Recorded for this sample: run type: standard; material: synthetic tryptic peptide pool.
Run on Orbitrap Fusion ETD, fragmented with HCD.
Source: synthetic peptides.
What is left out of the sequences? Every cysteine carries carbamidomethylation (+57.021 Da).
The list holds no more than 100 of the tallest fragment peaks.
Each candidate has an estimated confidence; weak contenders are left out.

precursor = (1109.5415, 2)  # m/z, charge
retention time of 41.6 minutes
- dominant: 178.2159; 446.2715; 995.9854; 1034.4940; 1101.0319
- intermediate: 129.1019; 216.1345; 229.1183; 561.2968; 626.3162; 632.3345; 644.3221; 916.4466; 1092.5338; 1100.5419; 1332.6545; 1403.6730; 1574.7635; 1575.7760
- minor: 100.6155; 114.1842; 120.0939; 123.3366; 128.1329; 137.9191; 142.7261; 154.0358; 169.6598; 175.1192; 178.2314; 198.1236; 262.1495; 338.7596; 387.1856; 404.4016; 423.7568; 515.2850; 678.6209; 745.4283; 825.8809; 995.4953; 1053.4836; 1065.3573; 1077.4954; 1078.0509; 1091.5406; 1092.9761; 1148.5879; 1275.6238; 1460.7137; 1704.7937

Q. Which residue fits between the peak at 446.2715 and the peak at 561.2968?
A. Taking the difference yields 115.0253, in agreement with aspartate (D), residue mass 115.0269.

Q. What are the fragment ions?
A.
175.1192,y1 +R
262.1495,y2 +S
446.2715,y4 +AL
561.2968,y5 +D
632.3345,y6 +A
745.4283,y7 +L
1034.4940,y9 +CE
1275.6238,y11 +QI
1332.6545,y12 +G
1403.6730,y13 +A
1460.7137,y14 +G
1574.7635,y15 +N
916.4466,y17²⁺ +KE
995.4953,y19²⁺ +AS
229.1183,b2 +LD
387.1856,b4 +AS
515.2850,b5 +K
644.3221,b6 +E
626.3162,b6-H2O
1053.4836,b11-H2O
1100.5419,parent-H2O²⁺
1101.0319,parent-NH3²⁺
198.1236,int. SK-H2O
216.1345,int. SK
1575.7760,y15 iso1

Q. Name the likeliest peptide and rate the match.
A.
#1 LDASKENGAGQICELADALSR: 99%

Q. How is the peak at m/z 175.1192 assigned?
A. m/z 175.1192: y1, the last residue (R), charge 1+.

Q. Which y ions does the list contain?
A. y1, y2, y4, y5, y6, y7, y9, y11, y12, y13, y14, y15, y17 and y19.